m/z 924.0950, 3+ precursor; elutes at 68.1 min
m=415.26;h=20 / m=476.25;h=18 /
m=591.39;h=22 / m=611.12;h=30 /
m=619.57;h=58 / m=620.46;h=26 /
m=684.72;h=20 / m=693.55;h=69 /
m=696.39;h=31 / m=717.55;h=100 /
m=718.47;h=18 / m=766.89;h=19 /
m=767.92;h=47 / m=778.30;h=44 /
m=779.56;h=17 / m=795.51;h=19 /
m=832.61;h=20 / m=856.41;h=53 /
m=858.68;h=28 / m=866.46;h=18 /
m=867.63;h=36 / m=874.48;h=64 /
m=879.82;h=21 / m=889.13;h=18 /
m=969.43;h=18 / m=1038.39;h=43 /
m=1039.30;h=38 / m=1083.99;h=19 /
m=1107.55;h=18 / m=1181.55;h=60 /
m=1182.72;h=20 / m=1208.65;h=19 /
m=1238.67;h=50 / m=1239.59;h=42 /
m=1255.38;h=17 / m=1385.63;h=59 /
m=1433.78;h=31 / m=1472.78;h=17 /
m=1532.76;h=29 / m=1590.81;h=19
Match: [+229.1629]-AFGGDTPYSIM[+15.9949]FGPDLC[+57.0215]GYDVSR (prob. 99%)
Modified residues: a TMT 6/10/11-plex tag on the N-terminus, oxidation on M11 and carbamidomethylation on C17; Molecular formula: C120[13C]4H181N28[15N]O39S2; Monoisotopic mass: 2769.2617 Da; Precursor error: +0.5 ppm; Cleavages seen: 9 of 22; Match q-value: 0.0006; Observed mass: 2769.263 Da; Residues whose order the peaks leave open: A1-T6, P7-M11, P14-D15, G18-Y19, D20-V21, S22-R23
Ion assignments: y4 (476.25); y6 (696.39); y7 (856.41); y8 (969.43); y10 (1181.55); y10²⁺ (591.39); y11²⁺ (619.57); y12 (1385.63); b6 (778.30); b13²⁺ (795.51); b21²⁺ (1255.38); b9-H2O (1107.55); b11²⁺ or y12²⁺ (693.55); y13²⁺ or b12²⁺ (766.89); b17²⁺ or b8 (1038.39); b10 or y11 (1238.67); b12 or y13 (1532.76); y10 13C (1182.72)

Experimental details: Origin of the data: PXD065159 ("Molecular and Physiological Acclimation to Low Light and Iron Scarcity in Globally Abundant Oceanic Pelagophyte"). This one is from Pelagomonas calceolata. Recorded for this sample: strain: CCMP1756; material: cells; medium: Aquil synthetic seawater; mixed conditions: iron replete, deplete and resupply at high and low light, day and night, plus pooled reference; fraction: 4. Proteins were digested with trypsin. Instrument and fragmentation method: LTQ Orbitrap Velos, CID. MS2 resolution: low (0.5 m/z tolerance).